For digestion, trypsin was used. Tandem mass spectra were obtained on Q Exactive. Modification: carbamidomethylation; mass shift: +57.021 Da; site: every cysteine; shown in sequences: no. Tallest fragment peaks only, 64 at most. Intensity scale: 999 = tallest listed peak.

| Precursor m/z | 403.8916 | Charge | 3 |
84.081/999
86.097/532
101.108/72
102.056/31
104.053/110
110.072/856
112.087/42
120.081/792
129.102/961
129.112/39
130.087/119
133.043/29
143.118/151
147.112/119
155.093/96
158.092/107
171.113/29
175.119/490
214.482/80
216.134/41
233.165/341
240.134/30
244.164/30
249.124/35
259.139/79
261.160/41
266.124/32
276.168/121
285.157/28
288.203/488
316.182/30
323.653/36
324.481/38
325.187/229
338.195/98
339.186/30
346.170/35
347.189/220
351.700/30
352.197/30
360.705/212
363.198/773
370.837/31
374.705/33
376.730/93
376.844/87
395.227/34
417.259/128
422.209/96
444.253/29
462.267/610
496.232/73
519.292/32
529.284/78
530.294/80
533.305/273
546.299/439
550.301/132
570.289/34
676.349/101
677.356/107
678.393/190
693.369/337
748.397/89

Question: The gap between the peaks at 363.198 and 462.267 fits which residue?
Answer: Subtraction gives 99.069, which matches the residue mass of valine (V) (99.068).

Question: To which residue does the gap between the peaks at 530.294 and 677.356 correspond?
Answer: A difference of 147.062 is observed; it matches phenylalanine (F), residue mass 147.068.

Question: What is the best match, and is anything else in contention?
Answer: SKKGEFAVSTR
Conf.: 99%

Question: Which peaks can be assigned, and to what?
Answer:
175.119,y1
276.168,y2
363.198,y3
462.267,y4
533.305,y5
216.134,b2
530.294,b5
677.356,b6
339.186,b6(2+)
748.397,b7
374.705,b7(2+)
158.092,y1-17
259.139,y2-17
346.170,y3-17
444.253,y4-18
84.081,K-17 immonium
101.108,K immonium
102.056,E immonium
112.087,R-17 immonium
120.081,F immonium
129.112,R immonium

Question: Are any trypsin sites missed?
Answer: Uncut after K2 and K3; total 2.

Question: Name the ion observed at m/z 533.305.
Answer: m/z 533.305 is labelled y5, which refers to the last 5 residues (AVSTR), charge 1+.

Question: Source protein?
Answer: DH domain-containing protein (DPMN_124233, A0A9D4JS03), residues 523 to 533.